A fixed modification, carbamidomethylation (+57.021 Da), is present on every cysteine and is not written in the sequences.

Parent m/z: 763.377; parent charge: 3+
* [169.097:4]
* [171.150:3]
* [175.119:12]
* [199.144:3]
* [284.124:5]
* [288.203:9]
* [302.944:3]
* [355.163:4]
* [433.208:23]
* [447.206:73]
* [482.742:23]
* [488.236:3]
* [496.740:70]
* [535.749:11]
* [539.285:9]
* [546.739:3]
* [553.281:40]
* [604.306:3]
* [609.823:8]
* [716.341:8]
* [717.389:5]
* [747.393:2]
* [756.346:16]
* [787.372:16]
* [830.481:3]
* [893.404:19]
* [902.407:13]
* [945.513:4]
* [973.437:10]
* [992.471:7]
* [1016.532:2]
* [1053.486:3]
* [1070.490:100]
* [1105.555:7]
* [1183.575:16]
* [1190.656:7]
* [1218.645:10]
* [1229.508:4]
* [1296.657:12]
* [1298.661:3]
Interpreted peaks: 175.119 y1, 716.341 y6, 787.372 y7, 902.407 y8, 973.437 y9, 1070.490 y10, 535.749 y10++, 1183.575 y11, 1296.657 y12, 756.346 b7, 893.404 b8, 447.206 b8++, 992.471 b9, 496.740 b9++, 1105.555 b10, 1218.645 b11, 609.823 b11++, 1298.661 b12-NH3, 169.097 internal PA, 284.124 internal PAD, 355.163 internal PADA
Candidate peptides:
  AVCRPGDHVIIPADAYGGTYR - 99%
PTMs: only the fixed ones
Elemental formula: C100H154N30O30S
Bond coverage: 10 of 20
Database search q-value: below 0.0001
Measured neutral mass: 2287.109 Da
Order taken from the database: A1-D7, Y16-Y20

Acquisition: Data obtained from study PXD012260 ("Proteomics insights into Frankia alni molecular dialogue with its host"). Taxonomy: Frankia alni ACN14a. Sample details: strain: ACN14a. Cleaved with trypsin. Tandem mass spectra were obtained on Q Exactive.